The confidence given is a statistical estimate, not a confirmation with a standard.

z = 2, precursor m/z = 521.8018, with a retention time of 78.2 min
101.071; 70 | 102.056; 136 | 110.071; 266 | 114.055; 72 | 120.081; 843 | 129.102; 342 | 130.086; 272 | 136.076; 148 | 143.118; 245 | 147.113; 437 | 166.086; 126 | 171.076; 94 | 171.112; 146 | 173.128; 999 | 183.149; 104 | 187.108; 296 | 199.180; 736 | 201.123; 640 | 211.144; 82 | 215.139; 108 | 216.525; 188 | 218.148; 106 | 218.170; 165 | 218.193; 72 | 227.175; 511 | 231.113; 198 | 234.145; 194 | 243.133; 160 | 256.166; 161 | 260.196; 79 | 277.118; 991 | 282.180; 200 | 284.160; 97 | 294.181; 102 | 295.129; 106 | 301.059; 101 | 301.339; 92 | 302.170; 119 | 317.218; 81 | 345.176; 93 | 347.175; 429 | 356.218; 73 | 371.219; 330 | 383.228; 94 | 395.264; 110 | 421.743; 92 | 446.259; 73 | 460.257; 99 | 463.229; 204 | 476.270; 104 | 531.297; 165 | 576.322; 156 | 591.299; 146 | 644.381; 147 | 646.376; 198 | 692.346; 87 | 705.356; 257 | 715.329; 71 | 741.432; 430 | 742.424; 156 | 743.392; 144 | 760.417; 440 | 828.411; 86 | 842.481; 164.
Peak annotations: {"147.113": "y1", "347.175": "y3", "460.257": "y4", "531.297": "y5", "644.381": "y6", "741.432": "y7", "371.219": "y7++", "842.481": "y8", "421.743": "y8++", "201.123": "b2", "302.170": "b3", "129.102": "y1-H2O", "130.086": "y1-NH3", "284.160": "b3-H2O", "173.128": "a2", "282.180": "internal PLA", "383.228": "internal TPLA", "395.264": "internal PLAL"}
First choice: SITPLALPCK
Match confidence: secure, 99%
Lower-ranked matches: nothing close
Formula: C47H83N11O13S
Error: -0.2 ppm
From protein: Tensin-3 (Tns3, Q5SSZ5)
Organism: Mus musculus
Order not shown by the fragments: S1-I2, P8-C9

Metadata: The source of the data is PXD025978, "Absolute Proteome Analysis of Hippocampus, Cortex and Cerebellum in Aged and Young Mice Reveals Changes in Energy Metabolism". organism=Mus musculus. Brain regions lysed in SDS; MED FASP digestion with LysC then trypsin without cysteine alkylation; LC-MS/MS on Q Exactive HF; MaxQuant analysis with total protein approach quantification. The protease here was trypsin. Measured on Q Exactive HF (HCD).